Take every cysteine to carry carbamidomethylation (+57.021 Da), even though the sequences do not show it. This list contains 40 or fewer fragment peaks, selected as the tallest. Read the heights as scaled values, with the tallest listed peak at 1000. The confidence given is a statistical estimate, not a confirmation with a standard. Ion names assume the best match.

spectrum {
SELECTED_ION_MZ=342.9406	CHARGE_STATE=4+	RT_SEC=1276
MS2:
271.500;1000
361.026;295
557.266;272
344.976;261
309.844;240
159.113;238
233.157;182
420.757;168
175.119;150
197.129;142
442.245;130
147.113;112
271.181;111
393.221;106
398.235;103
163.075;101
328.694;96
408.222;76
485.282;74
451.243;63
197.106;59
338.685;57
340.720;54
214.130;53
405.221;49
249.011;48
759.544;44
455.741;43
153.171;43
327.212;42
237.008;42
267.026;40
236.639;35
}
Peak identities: y1+ (175.119) | b2-NH3+ (197.106) | b2+ (214.130) | y5+++ (233.157) | y4++ (271.181) | y6+++ (271.500) | y7+++ (309.844) | b3+ (327.212) | prec-NH3++++ (338.685) | y5-NH3++ (340.720) | y6-NH3++ (398.235) | b4+ (442.245) | y7-NH3++ (455.741) | b5+ (557.266)
First choice: RGLDDDRPLRR - secure
Elemental formula: C55H97N23O18
Calculated mass: 1367.7382 Da
Error: -3.6 ppm
Neutral mass: 1367.733 Da
Order not fixed by the main ion series: R1-G2, P8-R10

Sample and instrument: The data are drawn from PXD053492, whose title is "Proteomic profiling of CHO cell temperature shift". Sample origin: Cricetulus griseus. Experimental condition: strain: CHO-K1 (monoclonal antibody producing); material: cells; medium: SFM-II; treatment: 37 °C (no shift). Protein digestion was performed with trypsin. Acquired on Orbitrap Eclipse with HCD.